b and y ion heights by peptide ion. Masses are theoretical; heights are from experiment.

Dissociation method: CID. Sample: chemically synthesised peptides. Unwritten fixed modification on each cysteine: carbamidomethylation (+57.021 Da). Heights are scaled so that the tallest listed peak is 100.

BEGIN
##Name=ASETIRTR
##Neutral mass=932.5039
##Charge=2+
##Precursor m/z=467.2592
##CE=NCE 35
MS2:
(159.0764;8) "b2"
(175.1190;32) "y1"
(273.1795;6) "y4^2"
(276.1666;27) "y2"
(288.1190;3) "b3"
(323.7034;100) "y5^2"
(329.6796;2) "b6^2"
(388.2247;30) "y6^2"
(389.1667;8) "b4"
(432.2677;49) "y3"
(502.2508;2) "b5"
(545.3518;8) "y4"
(646.3995;10) "y5"
(658.3519;19) "b6"
(759.3995;25) "b7"
(775.4421;5) "y6"
END

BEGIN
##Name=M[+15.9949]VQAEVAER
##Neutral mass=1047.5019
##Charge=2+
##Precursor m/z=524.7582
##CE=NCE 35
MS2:
(175.1190;8) "y1"
(247.1111;20) "b2"
(304.1616;12) "y2"
(375.1987;66) "y3"
(401.7063;7) "y7^2"
(446.2068;18) "b4"
(451.2405;3) "y8^2"
(474.2671;30) "y4"
(575.2494;13) "b5"
(603.3097;33) "y5"
(674.3178;81) "b6"
(745.3549;7) "b7"
(802.4053;100) "y7"
(874.3975;8) "b8"
(901.4738;3) "y8"
END

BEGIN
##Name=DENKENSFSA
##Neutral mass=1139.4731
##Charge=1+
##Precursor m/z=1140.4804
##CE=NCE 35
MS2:
(359.1198;4) "b3"
(487.2147;15) "b4"
(525.2303;2) "y5"
(616.2573;55) "b5"
(654.2729;3) "y6"
(730.3002;45) "b6"
(782.3679;43) "y7"
(817.3323;41) "b7"
(896.4108;83) "y8"
(964.4007;100) "b8"
(1025.4534;63) "y9"
(1051.4327;64) "b9"
END

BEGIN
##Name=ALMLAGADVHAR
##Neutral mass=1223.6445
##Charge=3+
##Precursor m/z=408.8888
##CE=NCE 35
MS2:
(185.1284;8) "b2"
(241.6453;1) "y4^2"
(316.1689;5) "b3"
(363.1881;16) "y7^2"
(398.7067;20) "y8^2"
(429.2530;3) "b4"
(455.2487;28) "y9^2"
(500.2901;4) "b5"
(520.7689;100) "y10^2"
(577.3110;1) "y11^2"
END

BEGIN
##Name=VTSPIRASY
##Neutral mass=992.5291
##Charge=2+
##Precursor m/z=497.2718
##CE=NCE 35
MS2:
(182.0812;9) "y1"
(201.1234;28) "b2"
(269.1132;5) "y2"
(353.6978;23) "y6^2"
(397.2138;74) "y7^2"
(406.7349;7) "b8^2"
(447.7376;5) "y8^2"
(609.3355;9) "y5"
(654.3933;5) "b6"
(706.3882;60) "y6"
(725.4304;5) "b7"
(793.4203;100) "y7"
(812.4625;16) "b8"
(894.4680;5) "y8"
END

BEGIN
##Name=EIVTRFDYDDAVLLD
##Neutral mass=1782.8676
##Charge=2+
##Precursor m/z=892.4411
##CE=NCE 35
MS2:
(342.2024;2) "b3"
(360.2129;16) "y3"
(431.2269;2) "b7^2"
(459.2813;3) "y4"
(512.7585;1) "b8^2"
(530.3184;3) "y5"
(570.2720;1) "b9^2"
(599.3511;10) "b5"
(627.7855;10) "b10^2"
(645.3454;7) "y6"
(663.3041;19) "b11^2"
(671.3197;3) "y11^2"
(712.8383;77) "b12^2"
(721.8436;3) "y12^2"
(746.4196;11) "b6"
(760.3723;50) "y7"
(769.3803;100) "b13^2"
(771.3777;10) "y13^2"
(825.9223;91) "b14^2"
(827.9198;9) "y14^2"
(861.4465;36) "b7"
(923.4357;4) "y8"
(1024.5098;11) "b8"
(1038.4626;3) "y9"
(1139.5367;9) "b9"
(1185.5310;6) "y10"
(1254.5637;4) "b10"
(1325.6008;17) "b11"
(1424.6692;58) "b12"
(1442.6798;2) "y12"
(1537.7533;20) "b13"
(1541.7482;1) "y13"
END

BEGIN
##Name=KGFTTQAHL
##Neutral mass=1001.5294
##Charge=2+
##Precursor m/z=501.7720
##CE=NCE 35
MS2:
(186.1237;3) "b2"
(269.1608;12) "y2"
(333.1921;3) "b3"
(340.1979;7) "y3"
(409.2138;1) "y7^2"
(434.2398;3) "b4"
(436.2247;100) "b8^2"
(437.7245;4) "y8^2"
(468.2565;3) "y4"
(535.2875;3) "b5"
(569.3042;8) "y5"
(663.3461;5) "b6"
(670.3519;8) "y6"
(734.3832;34) "b7"
(817.4203;10) "y7"
(871.4421;10) "b8"
(874.4418;47) "y8"
END